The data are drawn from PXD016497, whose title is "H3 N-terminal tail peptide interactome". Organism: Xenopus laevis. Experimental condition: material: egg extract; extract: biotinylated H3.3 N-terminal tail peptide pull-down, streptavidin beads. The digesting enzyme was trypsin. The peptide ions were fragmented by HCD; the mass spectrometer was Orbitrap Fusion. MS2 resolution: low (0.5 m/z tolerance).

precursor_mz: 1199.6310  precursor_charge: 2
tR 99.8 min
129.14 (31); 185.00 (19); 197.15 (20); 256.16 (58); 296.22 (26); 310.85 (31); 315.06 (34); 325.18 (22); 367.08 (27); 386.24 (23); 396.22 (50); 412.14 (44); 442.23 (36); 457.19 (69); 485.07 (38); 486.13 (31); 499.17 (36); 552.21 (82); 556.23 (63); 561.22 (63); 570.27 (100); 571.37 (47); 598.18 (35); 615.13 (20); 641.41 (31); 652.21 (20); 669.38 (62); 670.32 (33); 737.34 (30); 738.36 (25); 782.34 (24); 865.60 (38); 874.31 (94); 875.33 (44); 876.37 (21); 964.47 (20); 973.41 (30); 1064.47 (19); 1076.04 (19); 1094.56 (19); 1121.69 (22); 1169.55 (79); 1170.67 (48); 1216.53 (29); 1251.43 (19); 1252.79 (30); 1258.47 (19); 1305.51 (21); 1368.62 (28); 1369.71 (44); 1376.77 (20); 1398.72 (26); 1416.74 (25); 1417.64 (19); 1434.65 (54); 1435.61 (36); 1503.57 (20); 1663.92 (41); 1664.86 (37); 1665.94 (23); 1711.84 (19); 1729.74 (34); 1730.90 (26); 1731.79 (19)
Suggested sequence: AIAVSAGVPVVPGTDAPISC(+31.99)LTEAK
Confidence in the match: 35%
Runners-up: none
Observed mass: 2397.247 Da
Fragment matches:
129.14 (31) y1-H2O; 185.00 (19) b2; 197.15 (20) none; 256.16 (58) b3; 296.22 (26) none; 310.85 (31) none; 315.06 (34) none; 325.18 (22) none; 367.08 (27) none; 386.24 (23) none; 396.22 (50) none; 412.14 (44) none; 442.23 (36) b5; 457.19 (69) none; 485.07 (38) none; 486.13 (31) none; 499.17 (36) none; 552.21 (82) b7-H2O; 556.23 (63) none; 561.22 (63) y5; 570.27 (100) b7; 571.37 (47) b7 iso1; 598.18 (35) none; 615.13 (20) none; 641.41 (31) none; 652.21 (20) none; 669.38 (62) b8; 670.32 (33) b8 iso1; 737.34 (30) none; 738.36 (25) none; 782.34 (24) none; 865.60 (38) y17(2+) or b10; 874.31 (94) none; 875.33 (44) none; 876.37 (21) none; 964.47 (20) b11; 973.41 (30) none; 1064.47 (19) y10; 1076.04 (19) none; 1094.56 (19) none; 1121.69 (22) none; 1169.55 (79) none; 1170.67 (48) none; 1216.53 (29) none; 1251.43 (19) none; 1252.79 (30) none; 1258.47 (19) none; 1305.51 (21) none; 1368.62 (28) none; 1369.71 (44) none; 1376.77 (20) none; 1398.72 (26) none; 1416.74 (25) y14-H2O; 1417.64 (19) none; 1434.65 (54) y14; 1435.61 (36) y14 iso1; 1503.57 (20) none; 1663.92 (41) none; 1664.86 (37) none; 1665.94 (23) none; 1711.84 (19) y17-H2O; 1729.74 (34) y17; 1730.90 (26) y17 iso1; 1731.79 (19) none